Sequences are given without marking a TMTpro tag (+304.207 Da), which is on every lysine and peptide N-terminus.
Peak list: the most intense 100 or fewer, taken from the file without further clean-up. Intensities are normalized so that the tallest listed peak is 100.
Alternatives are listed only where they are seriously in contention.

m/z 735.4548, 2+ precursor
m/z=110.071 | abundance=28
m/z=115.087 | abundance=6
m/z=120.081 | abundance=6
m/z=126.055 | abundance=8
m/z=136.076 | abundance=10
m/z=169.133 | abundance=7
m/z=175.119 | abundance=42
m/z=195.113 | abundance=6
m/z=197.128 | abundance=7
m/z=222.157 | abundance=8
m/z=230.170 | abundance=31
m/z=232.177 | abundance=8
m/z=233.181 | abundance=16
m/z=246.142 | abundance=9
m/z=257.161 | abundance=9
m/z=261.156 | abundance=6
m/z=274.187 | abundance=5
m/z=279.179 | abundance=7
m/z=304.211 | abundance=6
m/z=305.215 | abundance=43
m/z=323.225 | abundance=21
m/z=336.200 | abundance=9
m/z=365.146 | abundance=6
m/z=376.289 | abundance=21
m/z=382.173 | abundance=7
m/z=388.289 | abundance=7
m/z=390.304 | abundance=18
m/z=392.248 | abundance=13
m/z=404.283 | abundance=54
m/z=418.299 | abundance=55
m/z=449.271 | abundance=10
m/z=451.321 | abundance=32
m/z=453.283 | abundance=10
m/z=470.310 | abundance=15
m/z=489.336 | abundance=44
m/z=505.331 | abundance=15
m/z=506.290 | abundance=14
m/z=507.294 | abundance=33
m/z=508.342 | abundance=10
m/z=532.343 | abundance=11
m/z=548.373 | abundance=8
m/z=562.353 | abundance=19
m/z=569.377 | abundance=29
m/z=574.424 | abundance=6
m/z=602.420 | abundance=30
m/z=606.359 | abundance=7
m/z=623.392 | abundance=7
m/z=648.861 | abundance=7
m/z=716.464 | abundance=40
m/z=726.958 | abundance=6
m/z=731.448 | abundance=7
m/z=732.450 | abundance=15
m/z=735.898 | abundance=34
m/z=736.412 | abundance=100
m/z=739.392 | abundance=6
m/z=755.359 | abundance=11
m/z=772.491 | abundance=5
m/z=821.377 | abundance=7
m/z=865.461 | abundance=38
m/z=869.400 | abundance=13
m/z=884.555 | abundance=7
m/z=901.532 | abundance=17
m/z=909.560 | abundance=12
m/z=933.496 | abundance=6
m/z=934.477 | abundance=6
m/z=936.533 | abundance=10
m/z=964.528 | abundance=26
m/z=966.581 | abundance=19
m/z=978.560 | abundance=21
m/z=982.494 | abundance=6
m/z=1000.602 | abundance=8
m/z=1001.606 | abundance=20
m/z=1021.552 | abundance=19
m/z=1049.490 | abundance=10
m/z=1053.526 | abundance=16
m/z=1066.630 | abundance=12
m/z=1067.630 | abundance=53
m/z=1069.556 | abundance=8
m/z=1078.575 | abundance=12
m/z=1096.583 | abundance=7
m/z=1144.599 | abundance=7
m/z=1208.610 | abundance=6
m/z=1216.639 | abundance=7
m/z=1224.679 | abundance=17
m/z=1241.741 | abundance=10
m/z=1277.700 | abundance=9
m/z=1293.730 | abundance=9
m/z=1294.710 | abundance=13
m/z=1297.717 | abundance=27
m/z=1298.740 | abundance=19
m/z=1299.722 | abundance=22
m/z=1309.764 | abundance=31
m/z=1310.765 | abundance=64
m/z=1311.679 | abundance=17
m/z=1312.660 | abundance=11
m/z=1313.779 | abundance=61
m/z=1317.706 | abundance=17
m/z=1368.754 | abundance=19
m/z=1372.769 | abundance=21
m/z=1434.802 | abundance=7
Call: VTGPIEVPVVR
How sure: 0.99
Other contenders: none
Calculated monoisotopic mass: 1468.8938 Da
Precursor mass error: +0.8 ppm
Explained intensity: 17%
Cleavages seen: 8 of 10
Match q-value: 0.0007
From protein: Cysteine-rich protein 2 (Crip2, Q9DCT8)
Protein's organism: Mus musculus
Residues whose order the peaks leave open: P4-I5, P8-V9
Annotated peaks: 175.119 y1, 274.187 y2, 470.310 y4, 569.377 y5, 1066.630 y10, 404.283 b1, 505.331 b2, 562.353 b3, 772.491 b5, 901.532 b6, 1000.602 b7, 257.161 y2-NH3, 453.283 y4-NH3, 376.289 a1, 305.215 tag ion

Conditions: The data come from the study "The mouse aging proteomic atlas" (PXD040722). Sample origin: Mus musculus. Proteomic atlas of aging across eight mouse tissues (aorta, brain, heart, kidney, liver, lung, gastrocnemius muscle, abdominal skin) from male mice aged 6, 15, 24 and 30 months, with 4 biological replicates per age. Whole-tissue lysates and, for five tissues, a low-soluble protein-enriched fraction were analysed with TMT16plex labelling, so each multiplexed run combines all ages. The sample: strain: C57BL/6J; genotype: wild type; mixed in run: ages 6, 15, 24 and 30 months. The proteins were cleaved with trypsin. These spectra were measured on Orbitrap Fusion Lumos.